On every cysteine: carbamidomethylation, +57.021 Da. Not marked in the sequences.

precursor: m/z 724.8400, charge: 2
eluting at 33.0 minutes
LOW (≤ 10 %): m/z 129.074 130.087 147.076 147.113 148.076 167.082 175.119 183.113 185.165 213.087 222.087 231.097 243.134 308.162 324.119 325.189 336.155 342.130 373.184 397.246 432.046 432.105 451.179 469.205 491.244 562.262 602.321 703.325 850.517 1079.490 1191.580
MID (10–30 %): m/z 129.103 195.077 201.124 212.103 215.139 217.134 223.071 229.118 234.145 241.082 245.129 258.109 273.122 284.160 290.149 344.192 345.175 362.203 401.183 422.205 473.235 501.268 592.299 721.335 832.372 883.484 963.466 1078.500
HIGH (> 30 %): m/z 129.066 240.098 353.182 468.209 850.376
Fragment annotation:
y1: 147.113
y2: 234.145
y3: 362.203
y4: 491.244
y5: 592.299
y6: 721.335
y7: 850.376
y8: 963.466
y9: 1078.500
y10: 1191.580
b2: 258.109
y1-H2O: 129.103
y1-NH3: 130.087
y3-H2O: 344.192
y3-NH3: 345.175
y4-H2O: 473.235
y6-H2O: 703.325
y7-H2O: 832.372
b2-H2O: 240.098
b2-NH3: 241.082
b3-H2O: 353.182
b4-H2O: 468.209
int. LD-CO: 201.124
int. ET-H2O: 213.087
int. IE-CO: 215.139
int. LD: 229.118
int. ET: 231.097
int. IE: 243.134
Proposed peptide: EQLDIEETEQSK 0.99
Chemical formula: C59H97N15O27
Monoisotopic mass: 1447.6678 Da
Mass error: -1.6 ppm
Intensity explained: 61%
Bonds covered: 10 of 11
Protein match: Small ribosomal subunit protein mS27 (MRPS27, Q92552)
Residues: 315-326
Observed mass: 1447.665 Da
Residues whose order the peaks leave open: E1-Q2

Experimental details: This one is from Homo sapiens. Fragmentation | HCD.